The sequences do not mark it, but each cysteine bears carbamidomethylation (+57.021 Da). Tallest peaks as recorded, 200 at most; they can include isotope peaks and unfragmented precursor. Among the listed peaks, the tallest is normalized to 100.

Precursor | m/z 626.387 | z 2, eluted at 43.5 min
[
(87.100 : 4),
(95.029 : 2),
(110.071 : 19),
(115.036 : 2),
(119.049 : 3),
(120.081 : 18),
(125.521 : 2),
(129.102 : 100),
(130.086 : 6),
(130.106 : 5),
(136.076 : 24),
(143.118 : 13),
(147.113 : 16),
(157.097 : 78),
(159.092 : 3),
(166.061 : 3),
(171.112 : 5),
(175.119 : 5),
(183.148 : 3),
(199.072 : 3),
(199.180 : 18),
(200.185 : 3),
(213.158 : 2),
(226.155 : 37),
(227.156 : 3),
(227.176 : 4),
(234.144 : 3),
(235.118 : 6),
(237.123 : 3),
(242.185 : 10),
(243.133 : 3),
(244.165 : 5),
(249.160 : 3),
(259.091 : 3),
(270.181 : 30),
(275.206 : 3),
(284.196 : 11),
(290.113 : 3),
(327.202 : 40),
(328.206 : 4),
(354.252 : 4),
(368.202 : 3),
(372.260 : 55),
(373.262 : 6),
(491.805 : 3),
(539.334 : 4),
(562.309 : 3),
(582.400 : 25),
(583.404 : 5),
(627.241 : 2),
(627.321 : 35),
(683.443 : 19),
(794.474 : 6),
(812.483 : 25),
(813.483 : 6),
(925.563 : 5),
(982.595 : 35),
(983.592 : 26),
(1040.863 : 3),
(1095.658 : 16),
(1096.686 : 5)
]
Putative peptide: (carb)-LLGIETPLPKK, 99%
Formula: C58H102N14O16
Taxon: Homo sapiens
Observed mass: 1250.759 Da
Labelled peaks:
129.102 a1
130.086 y1-NH3
130.106 a1 iso1
143.118 int. LG-CO
147.113 y1
157.097 b1
171.112 int. LG
226.155 int. PK
227.156 int. PK iso1
242.185 a2
243.133 int. IE
270.181 b2
275.206 y2
284.196 int. LGI
327.202 b3
328.206 b3 iso1
354.252 y3-H2O
372.260 y3
373.262 y3 iso1
491.805 y9(2+)
539.334 y10-H2O(2+)
582.400 y5
583.404 y5 iso1
683.443 y6
794.474 y7-H2O
812.483 y7
813.483 y7 iso1
925.563 y8
982.595 y9
983.592 y9 iso1
1095.658 y10

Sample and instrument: Derived from Homo sapiens. The sample: material: lung tissue; clinical group: adjacent non-tumor lung; method: label-free LC-MS/MS, Q Exactive, basic reversed-phase fractionation; fraction: bRPLC fraction 07. The proteins had been digested by trypsin. The fragmentation method was HCD.